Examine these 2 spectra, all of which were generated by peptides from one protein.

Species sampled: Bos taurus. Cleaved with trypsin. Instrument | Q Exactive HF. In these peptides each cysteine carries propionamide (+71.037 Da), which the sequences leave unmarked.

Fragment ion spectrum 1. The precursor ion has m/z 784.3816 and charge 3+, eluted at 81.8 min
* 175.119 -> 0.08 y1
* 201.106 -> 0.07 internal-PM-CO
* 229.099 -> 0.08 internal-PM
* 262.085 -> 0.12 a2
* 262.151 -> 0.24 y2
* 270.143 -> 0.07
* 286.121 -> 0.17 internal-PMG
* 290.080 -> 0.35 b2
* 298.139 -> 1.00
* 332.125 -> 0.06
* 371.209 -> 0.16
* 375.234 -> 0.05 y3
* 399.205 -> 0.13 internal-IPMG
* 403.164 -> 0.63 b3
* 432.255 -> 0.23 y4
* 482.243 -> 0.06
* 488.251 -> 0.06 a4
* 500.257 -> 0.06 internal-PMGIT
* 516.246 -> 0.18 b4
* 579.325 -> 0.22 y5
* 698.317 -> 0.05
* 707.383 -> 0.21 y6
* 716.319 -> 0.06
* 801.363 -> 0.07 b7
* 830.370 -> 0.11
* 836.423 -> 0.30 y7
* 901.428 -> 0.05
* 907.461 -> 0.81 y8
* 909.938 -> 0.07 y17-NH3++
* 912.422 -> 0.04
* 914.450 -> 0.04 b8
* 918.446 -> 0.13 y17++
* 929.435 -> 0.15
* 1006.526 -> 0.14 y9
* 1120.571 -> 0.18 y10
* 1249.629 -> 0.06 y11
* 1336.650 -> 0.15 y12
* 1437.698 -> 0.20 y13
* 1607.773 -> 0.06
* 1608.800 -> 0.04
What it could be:
1. DCLIPMGITSENVAEQFGISR, probability 0.99

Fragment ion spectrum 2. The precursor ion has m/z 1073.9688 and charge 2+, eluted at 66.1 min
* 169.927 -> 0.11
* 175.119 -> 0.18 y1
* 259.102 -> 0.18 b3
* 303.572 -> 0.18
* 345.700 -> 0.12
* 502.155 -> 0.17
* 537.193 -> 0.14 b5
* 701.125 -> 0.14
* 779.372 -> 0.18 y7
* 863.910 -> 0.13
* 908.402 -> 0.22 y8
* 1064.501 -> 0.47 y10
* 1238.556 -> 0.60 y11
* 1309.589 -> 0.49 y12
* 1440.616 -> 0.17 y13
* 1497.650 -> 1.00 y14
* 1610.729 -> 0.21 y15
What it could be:
1. NGSYDIGMACGVESMSLADR, probability 0.99

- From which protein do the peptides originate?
  Acetyl-CoA acyltransferase 1 (ACAA1, Q3ZC41).

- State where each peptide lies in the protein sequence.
  NGSYDIGMACGVESMSLADR (139-158), DCLIPMGITSENVAEQFGISR (176-196).

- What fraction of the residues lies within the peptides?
  Residue count: 41 covered of 424 total (10%).